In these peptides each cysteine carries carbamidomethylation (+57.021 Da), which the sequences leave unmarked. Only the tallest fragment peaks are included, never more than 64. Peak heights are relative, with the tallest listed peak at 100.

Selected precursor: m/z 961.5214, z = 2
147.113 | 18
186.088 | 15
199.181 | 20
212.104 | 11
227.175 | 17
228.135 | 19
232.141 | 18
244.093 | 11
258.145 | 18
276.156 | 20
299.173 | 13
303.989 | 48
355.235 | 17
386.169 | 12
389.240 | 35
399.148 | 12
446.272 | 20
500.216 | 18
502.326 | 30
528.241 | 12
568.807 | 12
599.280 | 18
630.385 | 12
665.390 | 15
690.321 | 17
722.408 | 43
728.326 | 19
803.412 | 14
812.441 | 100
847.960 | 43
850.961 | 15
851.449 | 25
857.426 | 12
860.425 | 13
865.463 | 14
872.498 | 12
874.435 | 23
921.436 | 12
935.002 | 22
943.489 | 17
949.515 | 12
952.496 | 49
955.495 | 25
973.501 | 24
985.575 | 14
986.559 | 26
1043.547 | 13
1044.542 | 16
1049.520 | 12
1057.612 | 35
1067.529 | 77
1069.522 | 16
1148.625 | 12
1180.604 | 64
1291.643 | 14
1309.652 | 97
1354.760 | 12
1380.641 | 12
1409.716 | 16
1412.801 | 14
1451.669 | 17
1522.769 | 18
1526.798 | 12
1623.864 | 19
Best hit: LNAPDGPSLADQLALTIGR (very high)
Mods: none; Elemental formula: C83H140N24O28; Theoretical neutral mass: 1921.0269 Da; Precursor error: +0.7 ppm; Cleavages seen: 9 of 18; Protein match: Elongation factor Ts, mitochondrial (tsfm, A1A5Z3); Taxon: Danio rerio; Order taken from the database: L1-N2, D5-G6, P7-L9, D11-L13, A14-L15, T16-I17, G18-R19
Annotated peaks: y2 232.141 | y4 446.272 | y6 630.385 | y9 986.559 | y10 1057.612 | y13 1354.760 | y15 1526.798 | y16 1623.864 | y16^2 812.441 | y17^2 847.960 | b2 228.135 | b3 299.173
Probable co-eluting peptide: LLQTSMEAVAGQENVEIDTEGYLLEK/3 at m/z 960.81, with y1 147.113 | b2 227.175 | y2 276.156 | b3 355.235 | y3 389.240 | y4 502.326 | y5 665.390 | y6 722.408 | y7 851.449 | b8 874.435 | y8 952.496 | b9 973.501 | b10 1044.542 | y9 1067.529 | y10 1180.604 | y11 1309.652 | y13 1522.769

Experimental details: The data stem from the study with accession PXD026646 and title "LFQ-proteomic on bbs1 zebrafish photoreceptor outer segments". Biological source: Danio rerio. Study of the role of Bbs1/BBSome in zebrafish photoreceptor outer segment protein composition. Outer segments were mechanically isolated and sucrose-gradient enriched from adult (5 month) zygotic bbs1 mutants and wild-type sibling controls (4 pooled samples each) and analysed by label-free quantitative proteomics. Recorded for this sample: material: photoreceptor outer segments (retina); genotype: bbs1 knockout; time: adult, 5 months; extract: sucrose gradient enriched outer segments. Digestion protease: trypsin. Mass spectrometer Q Exactive HF, fragmentation HCD.